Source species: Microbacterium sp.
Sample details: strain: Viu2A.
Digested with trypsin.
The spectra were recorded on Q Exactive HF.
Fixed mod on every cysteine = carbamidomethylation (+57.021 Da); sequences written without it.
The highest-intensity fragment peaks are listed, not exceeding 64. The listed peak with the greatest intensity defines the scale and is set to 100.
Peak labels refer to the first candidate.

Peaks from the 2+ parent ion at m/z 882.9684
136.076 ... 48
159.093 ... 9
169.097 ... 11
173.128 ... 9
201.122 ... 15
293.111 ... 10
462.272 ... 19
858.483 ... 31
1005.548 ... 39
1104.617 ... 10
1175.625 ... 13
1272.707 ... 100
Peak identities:
- 858.483: y8
- 1005.548: y9 +F
- 1104.617: y10 +V
- 1272.707: y12 +PA
- 201.122: b2 +SL
- 173.128: a2
- 169.097: int. PA
- 293.111: int. YE
- 136.076: Imm-Y
Best candidate: SLYEPAVFGALQLSNR
Reliability: high, 90%
Close rivals: nothing close
Molecular formula: C80H125N21O24 | Theoretical neutral mass: 1763.9206 Da | Precursor error: +0.9 ppm | Bonds covered: 5 of 15 | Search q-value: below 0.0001 | Neutral mass: 1763.922 Da | Residues whose order the peaks leave open: S1-L2, Y3-E4, P5-A6, G9-R16